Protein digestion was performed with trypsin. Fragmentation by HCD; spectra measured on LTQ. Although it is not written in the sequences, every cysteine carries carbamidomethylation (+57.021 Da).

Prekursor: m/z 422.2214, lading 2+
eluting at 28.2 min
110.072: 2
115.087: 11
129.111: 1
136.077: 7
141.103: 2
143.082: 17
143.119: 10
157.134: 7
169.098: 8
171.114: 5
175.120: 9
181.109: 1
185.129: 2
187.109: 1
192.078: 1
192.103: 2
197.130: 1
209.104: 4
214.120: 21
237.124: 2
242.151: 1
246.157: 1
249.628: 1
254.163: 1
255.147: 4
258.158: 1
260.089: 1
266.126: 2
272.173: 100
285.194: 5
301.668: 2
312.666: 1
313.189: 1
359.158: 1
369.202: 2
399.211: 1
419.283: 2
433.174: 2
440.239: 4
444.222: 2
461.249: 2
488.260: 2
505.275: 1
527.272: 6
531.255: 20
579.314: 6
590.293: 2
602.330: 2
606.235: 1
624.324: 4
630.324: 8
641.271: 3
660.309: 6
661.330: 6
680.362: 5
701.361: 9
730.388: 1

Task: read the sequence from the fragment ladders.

The precursor appears at m/z 422.2214 with charge 2+; its neutral mass is 842.428 Da.

Take water plus a proton (19.018) as the start and read the y series from the C-terminus:
y1 175.120: +156.102 = R
y2 272.173: +97.053 = P
y4 444.222: +172.049 = a gap that fits D + G (order open)
y5 531.255: +87.033 = S
y6 630.324: +99.069 = V
y7 701.361: +71.037 = A
Delta mass, final y ion to intact peptide (MH+): 142.07 = a mass that would fit A + A

Series: b; read from: N-terminus; start: a proton (1.007):
b2 143.082: +142.075 = a mass that would fit A + A
b3 214.120: +71.038 = A
b4 313.189: +99.069 = V

Combined: [142.075 Da]AVS[172.049 Da]PR. These steps give only the mass of each gap.

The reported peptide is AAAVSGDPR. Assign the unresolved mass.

AA accounts for the 142.075 gap (calc. 142.074).
GD accounts for the 172.049 gap (calc. 172.048).
Whole peptide: calculated 842.425 Da, measured 842.428.

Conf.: 99%
Ions assigned:
| m/z | ion |
|---|---|
| 272.173 | y2 |
| 214.120 | b3 |
| 531.255 | y5 |
| 143.082 | b2 |
| 115.087 | a2 |
| 143.119 | AV-CO internal |
| 701.361 | y7 |
| 175.120 | y1 |
| 630.324 | y6 |
| 169.098 | VS-H2O internal |
| 171.114 | AV internal |
| 285.194 | a4 |
| 255.147 | y2-NH3 |
| 444.222 | y4 |
| 313.189 | b4 |
| 254.163 | y2-H2O |
| 187.109 | VS internal |
| 242.151 | AAV internal |
| 359.158 | VSGD internal |
| 260.089 | SGD internal |